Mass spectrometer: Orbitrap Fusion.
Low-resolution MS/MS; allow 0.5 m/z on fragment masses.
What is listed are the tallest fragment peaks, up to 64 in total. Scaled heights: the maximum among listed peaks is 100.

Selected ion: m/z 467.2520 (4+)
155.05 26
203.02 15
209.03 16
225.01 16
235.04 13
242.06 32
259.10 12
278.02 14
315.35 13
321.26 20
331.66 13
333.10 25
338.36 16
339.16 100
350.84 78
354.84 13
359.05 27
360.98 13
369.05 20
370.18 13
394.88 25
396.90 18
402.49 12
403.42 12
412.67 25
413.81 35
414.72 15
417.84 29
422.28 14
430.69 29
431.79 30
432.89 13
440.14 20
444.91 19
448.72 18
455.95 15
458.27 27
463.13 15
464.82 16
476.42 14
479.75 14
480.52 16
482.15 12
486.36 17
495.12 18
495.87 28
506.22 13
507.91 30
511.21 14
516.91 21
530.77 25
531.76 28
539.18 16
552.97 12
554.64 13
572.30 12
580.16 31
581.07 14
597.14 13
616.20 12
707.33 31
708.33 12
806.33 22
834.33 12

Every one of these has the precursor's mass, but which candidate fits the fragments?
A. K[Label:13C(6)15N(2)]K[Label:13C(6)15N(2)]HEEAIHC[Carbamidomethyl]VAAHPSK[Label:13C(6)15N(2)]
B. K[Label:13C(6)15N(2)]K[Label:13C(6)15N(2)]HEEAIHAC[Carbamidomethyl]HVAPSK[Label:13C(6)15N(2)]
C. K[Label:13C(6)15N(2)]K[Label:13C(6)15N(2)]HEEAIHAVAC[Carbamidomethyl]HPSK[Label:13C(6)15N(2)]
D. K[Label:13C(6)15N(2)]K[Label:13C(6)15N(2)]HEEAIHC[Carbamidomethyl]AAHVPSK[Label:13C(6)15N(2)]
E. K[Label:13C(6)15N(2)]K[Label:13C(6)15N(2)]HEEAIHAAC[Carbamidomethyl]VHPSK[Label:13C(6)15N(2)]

Candidate C.

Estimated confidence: 99%
Marked peaks: 339.16 is y3, 242.06 is y2, 707.33 is y6, 580.16 is b10(2+), 507.91 is y9(2+), 155.05 is y1, 530.77 is b9(2+), 806.33 is y7, 495.12 is b8(2+), 539.18 is b4, 708.33 is y6 iso1